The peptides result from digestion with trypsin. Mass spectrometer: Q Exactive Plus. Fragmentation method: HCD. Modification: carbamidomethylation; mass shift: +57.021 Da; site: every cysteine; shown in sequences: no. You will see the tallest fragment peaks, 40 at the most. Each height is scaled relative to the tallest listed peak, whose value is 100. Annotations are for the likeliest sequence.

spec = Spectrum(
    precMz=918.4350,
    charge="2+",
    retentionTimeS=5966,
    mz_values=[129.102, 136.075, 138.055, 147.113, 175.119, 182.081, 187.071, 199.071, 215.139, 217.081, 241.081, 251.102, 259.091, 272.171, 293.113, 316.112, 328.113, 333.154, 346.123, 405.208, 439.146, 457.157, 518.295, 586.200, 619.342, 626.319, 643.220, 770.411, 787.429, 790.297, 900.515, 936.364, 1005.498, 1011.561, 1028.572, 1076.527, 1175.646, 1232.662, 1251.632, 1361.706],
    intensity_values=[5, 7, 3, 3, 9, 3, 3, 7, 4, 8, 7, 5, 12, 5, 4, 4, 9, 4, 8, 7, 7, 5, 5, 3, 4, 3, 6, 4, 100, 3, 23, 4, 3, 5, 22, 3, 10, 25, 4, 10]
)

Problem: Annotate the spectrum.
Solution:
y1 175.119
internal EG 187.071
internal ES-H2O 199.071
internal TI 215.139
internal ES 217.081
b2-H2O 241.081
b2 259.091
internal EEG 316.112
b3-H2O 328.113
internal GFQ 333.154
b3 346.123
y3 405.208
b4-H2O 457.157
y4 518.295
b5-H2O 586.200
y5 619.342
b6-H2O 643.220
y7-NH3 770.411
y7 787.429
b7-H2O 790.297
y8 900.515
b8 936.364
y9 1028.572
y10 1175.646
y11 1232.662
y12 1361.706

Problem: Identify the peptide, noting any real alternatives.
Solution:
* EESEEGFQIPATITER, probability 0.99

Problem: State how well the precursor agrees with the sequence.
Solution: Error in ppm: -1.7 (calculated m/z 918.4365).